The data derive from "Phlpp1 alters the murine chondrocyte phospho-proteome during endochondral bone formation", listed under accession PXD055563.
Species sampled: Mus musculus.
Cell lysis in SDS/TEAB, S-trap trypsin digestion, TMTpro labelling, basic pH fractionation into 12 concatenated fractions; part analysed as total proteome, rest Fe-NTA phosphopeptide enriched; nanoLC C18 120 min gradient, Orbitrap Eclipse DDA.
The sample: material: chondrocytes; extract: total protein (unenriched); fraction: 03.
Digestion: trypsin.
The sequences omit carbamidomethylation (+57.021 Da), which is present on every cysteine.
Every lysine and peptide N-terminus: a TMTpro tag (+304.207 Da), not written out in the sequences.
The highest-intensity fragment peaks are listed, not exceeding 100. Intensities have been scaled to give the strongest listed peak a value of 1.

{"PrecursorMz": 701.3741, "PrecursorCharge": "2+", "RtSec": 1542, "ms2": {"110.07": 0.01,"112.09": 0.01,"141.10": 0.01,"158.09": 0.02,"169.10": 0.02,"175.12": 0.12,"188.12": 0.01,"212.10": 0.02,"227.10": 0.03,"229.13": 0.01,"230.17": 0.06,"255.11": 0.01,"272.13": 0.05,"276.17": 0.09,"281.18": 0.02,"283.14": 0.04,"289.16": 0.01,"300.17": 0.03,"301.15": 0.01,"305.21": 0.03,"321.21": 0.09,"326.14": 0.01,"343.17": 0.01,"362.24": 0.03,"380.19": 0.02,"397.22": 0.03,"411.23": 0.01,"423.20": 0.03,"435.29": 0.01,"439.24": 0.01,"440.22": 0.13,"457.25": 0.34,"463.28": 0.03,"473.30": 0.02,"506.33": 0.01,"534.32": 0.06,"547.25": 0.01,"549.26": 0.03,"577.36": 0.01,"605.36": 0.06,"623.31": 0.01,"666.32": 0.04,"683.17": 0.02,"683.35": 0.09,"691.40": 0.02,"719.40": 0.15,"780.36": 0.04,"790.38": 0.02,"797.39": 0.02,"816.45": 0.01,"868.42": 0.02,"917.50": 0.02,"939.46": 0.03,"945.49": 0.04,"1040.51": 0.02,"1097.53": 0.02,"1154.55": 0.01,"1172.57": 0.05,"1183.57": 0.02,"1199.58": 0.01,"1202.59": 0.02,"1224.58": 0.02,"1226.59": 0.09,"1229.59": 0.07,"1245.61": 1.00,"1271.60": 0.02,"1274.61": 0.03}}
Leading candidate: GTAANPEPANR
Certainty: secure
Modified residues: only the fixed ones | Calculated mass: 1400.7333 Da | Mass error: +0.3 ppm | Backbone bonds with an ion: 9 of 10 | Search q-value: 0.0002 | Precursor neutral mass: 1400.734 Da | Order not fixed by the main ion series: P8-A9
Annotated peaks: 112.09 is immonium R-NH3, 158.09 is y1-NH3, 175.12 is y1, 272.13 is y2-NH3, 283.14 is int(ANP), 289.16 is y2, 305.21 is tag ion, 343.17 is y3-NH3, 362.24 is b1, 435.29 is a2, 439.24 is y4-H2O, 440.22 is y4-NH3, 457.25 is y4, 463.28 is b2, 506.33 is a3, 534.32 is b3, 577.36 is a4, 605.36 is b4, 666.32 is y6-NH3, 683.35 is y6, 691.40 is a5, 719.40 is b5, 780.36 is y7-NH3, 797.39 is y7, 816.45 is b6, 868.42 is y8, 917.50 is a7, 939.46 is y9, 945.49 is b7, 1040.51 is y10